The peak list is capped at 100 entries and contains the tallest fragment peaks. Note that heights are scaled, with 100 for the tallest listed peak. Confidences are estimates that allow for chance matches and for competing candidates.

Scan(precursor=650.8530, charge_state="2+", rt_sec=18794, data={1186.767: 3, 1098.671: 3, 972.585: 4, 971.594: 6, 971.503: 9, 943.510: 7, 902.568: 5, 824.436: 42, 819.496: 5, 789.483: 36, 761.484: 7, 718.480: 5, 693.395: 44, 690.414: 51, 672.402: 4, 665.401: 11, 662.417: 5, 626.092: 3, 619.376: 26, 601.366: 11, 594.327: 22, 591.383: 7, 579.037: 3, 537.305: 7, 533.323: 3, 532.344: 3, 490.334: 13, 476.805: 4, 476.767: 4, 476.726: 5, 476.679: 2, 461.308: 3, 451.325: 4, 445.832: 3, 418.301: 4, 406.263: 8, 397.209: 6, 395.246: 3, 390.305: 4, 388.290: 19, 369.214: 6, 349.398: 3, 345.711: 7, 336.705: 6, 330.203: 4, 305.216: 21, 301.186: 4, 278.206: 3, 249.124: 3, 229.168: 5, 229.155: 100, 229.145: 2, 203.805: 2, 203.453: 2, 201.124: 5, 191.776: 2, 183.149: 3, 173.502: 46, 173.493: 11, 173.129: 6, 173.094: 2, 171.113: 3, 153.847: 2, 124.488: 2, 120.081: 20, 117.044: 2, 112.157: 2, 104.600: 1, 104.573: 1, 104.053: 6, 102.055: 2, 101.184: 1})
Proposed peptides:
#1 [+304.2071]-TMGVMFTPL (0.99)
Modified residues: a TMTpro tag on the N-terminus
Chemical formula: C53[13C]7H98N10[15N]2O15S2
Mass error: +1.8 ppm
Share of listed intensity explained: 43%
Cleavage: one end was not made by the enzyme
Residues the ladder does not order: P8-L9
Fragment ions:
104.053,M immonium
120.081,F immonium
229.155,y2
305.216,cleaved tag
330.203,y3
406.263,b1
537.305,b2
594.327,b3
665.401,a4
693.395,b4
824.436,b5
943.510,a6
971.503,b6

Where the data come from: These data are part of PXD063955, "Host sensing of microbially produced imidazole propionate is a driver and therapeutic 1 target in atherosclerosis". Taxonomy: Mus musculus. Proteins were cut into peptides with trypsin. Data were collected with HCD fragmentation on Orbitrap Fusion.